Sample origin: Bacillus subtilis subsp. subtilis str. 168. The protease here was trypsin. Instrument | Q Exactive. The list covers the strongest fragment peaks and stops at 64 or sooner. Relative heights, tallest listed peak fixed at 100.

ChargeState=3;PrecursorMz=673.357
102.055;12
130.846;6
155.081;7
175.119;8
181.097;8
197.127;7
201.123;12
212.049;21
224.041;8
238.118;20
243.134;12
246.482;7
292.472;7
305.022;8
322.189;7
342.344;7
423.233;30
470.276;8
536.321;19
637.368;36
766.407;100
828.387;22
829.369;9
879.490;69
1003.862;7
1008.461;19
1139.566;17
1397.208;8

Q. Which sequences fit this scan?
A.
1) Q[+0.9840]RAIN[+0.9840]GEGPTLIETLTFR: 95%

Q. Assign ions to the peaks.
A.
m/z 102.055: a(1)
m/z 155.081: internal-GP
m/z 175.119: y(1)
m/z 243.134: internal-IE
m/z 322.189: y(2)
m/z 423.233: y(3)
m/z 470.276: b(4)
m/z 536.321: y(4)
m/z 637.368: y(5)
m/z 766.407: y(6)
m/z 828.387: b(8)
m/z 879.490: y(7)
m/z 1008.461: b(10)-H2O
m/z 1139.566: b(11)

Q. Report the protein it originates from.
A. 2-oxoisovalerate dehydrogenase subunit alpha (pdhG, Q0PEX2), residues 253 to 270.

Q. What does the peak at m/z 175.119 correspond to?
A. The peak at m/z 175.119 belongs to y(1), i.e. the last residue (R), charge 1+.

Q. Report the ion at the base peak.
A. You are looking at y(6) at m/z 766.407, which corresponds to the last 6 residues (ETLTFR), charge 1+.

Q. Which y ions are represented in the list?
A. y1, y2, y3, y4, y5, y6 and y7.